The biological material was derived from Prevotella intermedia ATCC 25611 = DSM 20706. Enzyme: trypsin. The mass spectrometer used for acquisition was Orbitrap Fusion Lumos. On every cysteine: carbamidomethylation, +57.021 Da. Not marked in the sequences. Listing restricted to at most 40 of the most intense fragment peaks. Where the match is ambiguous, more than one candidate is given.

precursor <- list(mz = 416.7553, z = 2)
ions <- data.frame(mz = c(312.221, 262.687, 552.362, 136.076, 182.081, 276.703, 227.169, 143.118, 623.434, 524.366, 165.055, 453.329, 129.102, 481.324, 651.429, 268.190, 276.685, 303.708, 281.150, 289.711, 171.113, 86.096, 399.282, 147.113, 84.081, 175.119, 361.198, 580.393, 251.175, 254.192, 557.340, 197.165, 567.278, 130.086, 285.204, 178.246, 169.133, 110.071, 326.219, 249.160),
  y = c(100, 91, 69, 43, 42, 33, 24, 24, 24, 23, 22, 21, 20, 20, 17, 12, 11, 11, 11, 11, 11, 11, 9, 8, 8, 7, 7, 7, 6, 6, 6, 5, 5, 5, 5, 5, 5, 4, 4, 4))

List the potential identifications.
RKPVAVY - very likely, 90%

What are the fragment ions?
84.081 -> Imm-K-NH3; 136.076 -> Imm-Y; 182.081 -> y1; 276.685 -> b5 2+; 281.150 -> y2; 285.204 -> b2; 326.219 -> b6 2+; 453.329 -> a4; 481.324 -> b4; 524.366 -> a5; 552.362 -> b5; 623.434 -> a6; 651.429 -> b6

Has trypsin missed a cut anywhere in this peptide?
1, C-terminal to R1.